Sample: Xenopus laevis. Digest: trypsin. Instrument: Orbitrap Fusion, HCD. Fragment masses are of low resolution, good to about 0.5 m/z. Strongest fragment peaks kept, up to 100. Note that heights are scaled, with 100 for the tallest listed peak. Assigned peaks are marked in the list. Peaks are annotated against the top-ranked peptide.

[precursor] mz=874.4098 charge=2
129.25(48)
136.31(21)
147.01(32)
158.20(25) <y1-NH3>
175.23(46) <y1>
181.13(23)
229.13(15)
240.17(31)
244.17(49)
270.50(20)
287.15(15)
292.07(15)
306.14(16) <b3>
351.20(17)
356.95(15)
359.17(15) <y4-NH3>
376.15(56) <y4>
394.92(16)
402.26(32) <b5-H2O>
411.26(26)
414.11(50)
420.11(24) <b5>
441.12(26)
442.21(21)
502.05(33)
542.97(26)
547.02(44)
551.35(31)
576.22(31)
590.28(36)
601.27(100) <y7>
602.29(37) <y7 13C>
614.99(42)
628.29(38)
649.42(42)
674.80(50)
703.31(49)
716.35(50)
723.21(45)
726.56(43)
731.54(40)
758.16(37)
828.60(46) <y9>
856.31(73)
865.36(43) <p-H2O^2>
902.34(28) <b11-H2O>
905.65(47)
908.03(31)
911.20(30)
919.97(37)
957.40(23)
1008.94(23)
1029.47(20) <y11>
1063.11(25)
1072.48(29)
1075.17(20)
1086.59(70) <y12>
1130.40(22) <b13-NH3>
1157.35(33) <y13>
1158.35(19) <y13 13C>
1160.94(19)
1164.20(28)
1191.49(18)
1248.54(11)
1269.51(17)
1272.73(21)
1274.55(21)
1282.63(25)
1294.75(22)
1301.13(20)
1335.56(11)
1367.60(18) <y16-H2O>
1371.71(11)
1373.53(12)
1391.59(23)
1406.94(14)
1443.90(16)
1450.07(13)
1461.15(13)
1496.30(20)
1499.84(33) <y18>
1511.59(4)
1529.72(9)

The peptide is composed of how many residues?
20 residues in total.

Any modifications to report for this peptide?
No, none to report.

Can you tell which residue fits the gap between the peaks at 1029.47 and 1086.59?
A residue mass of 57.02, that of glycine (G), matches the observed gap of 57.12.

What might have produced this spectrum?
TFGGGGNAGSNLNPGAGGSR
Conf.: high

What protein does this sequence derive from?
Tudor domain-containing protein 3 (tdrd3, Q6NRP6), residues 149 to 168; number of other genes with the same peptide: 2.

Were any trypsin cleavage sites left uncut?
No, none.

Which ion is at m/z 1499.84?
mz=1499.84; ion=y18; description=the last 18 residues (GGGGNAGSNLNPGAGGSR), charge 1+